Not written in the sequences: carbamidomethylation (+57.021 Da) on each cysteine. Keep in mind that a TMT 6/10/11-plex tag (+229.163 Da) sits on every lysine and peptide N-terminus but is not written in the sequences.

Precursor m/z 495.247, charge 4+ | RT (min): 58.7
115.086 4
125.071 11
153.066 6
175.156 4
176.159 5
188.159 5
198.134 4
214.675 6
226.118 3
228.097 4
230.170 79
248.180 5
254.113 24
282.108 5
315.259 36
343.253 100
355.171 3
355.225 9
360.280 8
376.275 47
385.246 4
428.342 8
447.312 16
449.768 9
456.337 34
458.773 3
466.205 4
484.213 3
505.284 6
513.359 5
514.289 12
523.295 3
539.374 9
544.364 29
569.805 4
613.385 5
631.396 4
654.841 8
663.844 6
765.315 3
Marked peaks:
m/z 230.17: whole tag
m/z 315.26: a1+
m/z 343.25: b1+
m/z 376.28: y1+
m/z 385.25: y5-H3PO4++
m/z 428.34: a2+
m/z 447.31: y2+
m/z 449.77: y6-H3PO4++
m/z 456.34: b2+
m/z 514.29: y7-H3PO4++
m/z 539.37: b3-H3PO4+
m/z 544.36: y3+
m/z 613.39: y4-H3PO4+
Ranked matches:
1. LIT(ph)SEEERS(ph)PAK	60%
2. LIT(ph)S(ph)EEERSPAK	20%
3. LITS(ph)EEERS(ph)PAK	15%
The site of the modification is ambiguous.
Protein match: TP53-binding protein 1 (TP53BP1, Q12888) | Organism: Homo sapiens | Neutral mass: 1976.959 Da

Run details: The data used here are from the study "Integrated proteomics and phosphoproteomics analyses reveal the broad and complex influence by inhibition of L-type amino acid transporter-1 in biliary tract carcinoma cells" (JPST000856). Sample species: Homo sapiens. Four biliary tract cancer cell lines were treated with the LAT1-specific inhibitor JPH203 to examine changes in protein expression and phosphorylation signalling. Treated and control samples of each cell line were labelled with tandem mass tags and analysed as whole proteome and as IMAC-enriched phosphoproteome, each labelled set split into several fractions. Sample details: strain: KKU-213; material: biliary tract cancer cells; extract: IMAC phosphopeptide enrichment. Cleaved with trypsin. Data acquired on Q Exactive.